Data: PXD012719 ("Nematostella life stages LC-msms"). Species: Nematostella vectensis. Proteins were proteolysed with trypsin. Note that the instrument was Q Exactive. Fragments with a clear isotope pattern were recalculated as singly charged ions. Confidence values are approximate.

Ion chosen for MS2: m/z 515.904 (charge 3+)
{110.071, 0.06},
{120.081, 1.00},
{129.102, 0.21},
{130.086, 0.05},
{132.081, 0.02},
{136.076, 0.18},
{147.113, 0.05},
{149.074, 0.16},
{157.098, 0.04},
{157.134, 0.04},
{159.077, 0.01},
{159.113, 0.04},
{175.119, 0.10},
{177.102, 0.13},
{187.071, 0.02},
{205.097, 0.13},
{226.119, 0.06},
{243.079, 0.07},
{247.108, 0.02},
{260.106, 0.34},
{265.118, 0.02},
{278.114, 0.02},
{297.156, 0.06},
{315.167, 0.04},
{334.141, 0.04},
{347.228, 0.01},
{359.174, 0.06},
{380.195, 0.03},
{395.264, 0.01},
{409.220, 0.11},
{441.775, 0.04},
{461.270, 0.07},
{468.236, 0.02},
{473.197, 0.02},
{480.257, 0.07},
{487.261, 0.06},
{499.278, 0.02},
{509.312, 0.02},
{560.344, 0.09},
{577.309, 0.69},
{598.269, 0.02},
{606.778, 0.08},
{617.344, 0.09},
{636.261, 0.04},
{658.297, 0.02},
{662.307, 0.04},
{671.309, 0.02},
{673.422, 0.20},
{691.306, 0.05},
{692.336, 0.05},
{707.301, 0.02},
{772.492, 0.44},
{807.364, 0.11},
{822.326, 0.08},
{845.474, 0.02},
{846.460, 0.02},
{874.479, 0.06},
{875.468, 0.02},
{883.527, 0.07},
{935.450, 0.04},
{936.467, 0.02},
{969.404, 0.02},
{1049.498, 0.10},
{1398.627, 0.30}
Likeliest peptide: FGEYNKDDPASFR - high
Mods: none
Molecular formula: C69H96N18O23
Explained intensity: 55%
Backbone bonds with an ion: 11 of 12
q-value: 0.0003
Source protein: Protein transport protein SEC23 (NEMVEDRAFT_v1g187740, A7SB00)
Location: 560-572
Taxon: Nematostella vectensis
Neutral mass: 1544.690 Da
Annotated peaks: y1+ +R = 175.119; y3+ +SF = 409.220; y4+ +A = 480.257; y5+ +P = 577.309; y6+ +D = 692.336; y7+ +D = 807.364; y8+ +K = 935.450; y8++ = 468.236; y9+ +N = 1049.498; y10++ +Y = 606.778; y11++ +E = 671.309; y12+ +G = 1398.627; b2+ +FG = 205.097; b3+ +E = 334.141; b8+ = 969.404; y10-NH3++ = 598.269; y11-H2O++ = 662.307; y12-NH3++ = 691.306; a2+ = 177.102; internal-AS = 159.077; internal-GE = 187.071; internal-YN = 278.114; internal-NKDD = 473.197; immonium F = 120.081; immonium Y = 136.076